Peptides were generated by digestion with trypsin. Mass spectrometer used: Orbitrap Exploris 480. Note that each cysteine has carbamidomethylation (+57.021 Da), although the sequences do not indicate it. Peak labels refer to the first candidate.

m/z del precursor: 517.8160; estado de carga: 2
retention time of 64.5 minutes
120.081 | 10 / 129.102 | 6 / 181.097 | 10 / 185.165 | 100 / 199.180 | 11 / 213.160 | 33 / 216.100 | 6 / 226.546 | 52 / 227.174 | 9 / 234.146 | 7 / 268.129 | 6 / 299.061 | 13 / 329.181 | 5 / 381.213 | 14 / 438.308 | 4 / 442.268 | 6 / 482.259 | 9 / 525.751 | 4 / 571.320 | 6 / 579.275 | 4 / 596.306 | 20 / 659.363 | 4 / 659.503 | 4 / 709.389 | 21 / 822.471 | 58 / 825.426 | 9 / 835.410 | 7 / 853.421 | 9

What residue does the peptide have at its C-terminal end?
Lysine (K)

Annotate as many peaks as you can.
234.146 y2 +SK
381.213 y3 +F
482.259 y4 +T
596.306 y5 +N
709.389 y6 +L
822.471 y7 +L
213.160 b2 +VI
129.102 y1-18
579.275 y5-17
185.165 a2
199.180 IL-28 internal
216.100 NT internal
227.174 IL internal
329.181 LNT internal
442.268 LLNT internal
120.081 Imm-F

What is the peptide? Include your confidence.
VILLNTFSK [near certain]

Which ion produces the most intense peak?
What appears at m/z 185.165 is a2, namely the first 2 residues (VI), charge 1+, minus CO.

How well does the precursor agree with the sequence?
The calculated m/z is 517.8159, so the error is +0.3 ppm.